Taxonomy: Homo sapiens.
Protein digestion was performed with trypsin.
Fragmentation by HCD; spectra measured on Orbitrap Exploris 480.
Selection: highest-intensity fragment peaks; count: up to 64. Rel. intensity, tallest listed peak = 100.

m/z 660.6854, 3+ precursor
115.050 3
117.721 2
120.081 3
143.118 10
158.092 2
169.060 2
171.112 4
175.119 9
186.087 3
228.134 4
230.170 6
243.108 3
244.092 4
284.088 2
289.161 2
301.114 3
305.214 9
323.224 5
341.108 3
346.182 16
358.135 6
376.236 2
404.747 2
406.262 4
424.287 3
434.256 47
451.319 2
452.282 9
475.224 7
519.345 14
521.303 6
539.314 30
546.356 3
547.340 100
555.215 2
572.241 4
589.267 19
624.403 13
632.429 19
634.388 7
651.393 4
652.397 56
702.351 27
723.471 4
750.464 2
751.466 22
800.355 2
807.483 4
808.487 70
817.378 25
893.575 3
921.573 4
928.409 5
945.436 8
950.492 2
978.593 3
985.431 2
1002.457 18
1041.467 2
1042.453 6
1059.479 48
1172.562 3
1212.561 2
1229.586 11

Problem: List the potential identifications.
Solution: {"[+304.2071]-FSLVGIGGQDLNEGNR": "99%"}

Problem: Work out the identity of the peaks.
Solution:
m/z 115.050: GG internal
m/z 120.081: imm(F)
m/z 143.118: GI-CO internal
m/z 158.092: y1-NH3+
m/z 171.112: GI internal
m/z 175.119: y1+
m/z 186.087: GQ internal
m/z 228.134: LN internal
m/z 243.108: GGQ internal
m/z 244.092: QD internal
m/z 289.161: y2+
m/z 301.114: GQD internal
m/z 305.214: whole tag
m/z 346.182: y3+
m/z 358.135: GGQD internal
m/z 424.287: a1+
m/z 452.282: b1+
m/z 475.224: y4+
m/z 521.303: b2-H2O+
m/z 539.314: b2+
m/z 572.241: y5-NH3+
m/z 589.267: y5+
m/z 624.403: a3+
m/z 634.388: b3-H2O+
m/z 652.397: b3+
m/z 702.351: y6+
m/z 723.471: a4+
m/z 751.466: b4+
m/z 800.355: y7-NH3+
m/z 808.487: b5+
m/z 817.378: y7+
m/z 893.575: a6+
m/z 921.573: b6+
m/z 928.409: y8-NH3+
m/z 945.436: y8+
m/z 978.593: b7+
m/z 985.431: y9-NH3+
m/z 1002.457: y9+
m/z 1041.467: y10-H2O+
m/z 1042.453: y10-NH3+
m/z 1059.479: y10+
m/z 1172.562: y11+
m/z 1212.561: y12-NH3+
m/z 1229.586: y12+

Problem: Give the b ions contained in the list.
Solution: b1, b2, b3, b4, b5, b6 and b7.

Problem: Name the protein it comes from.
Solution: Plastin-2 (LCP1, P13796), residues 473 to 488.

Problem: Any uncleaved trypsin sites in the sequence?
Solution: It has none.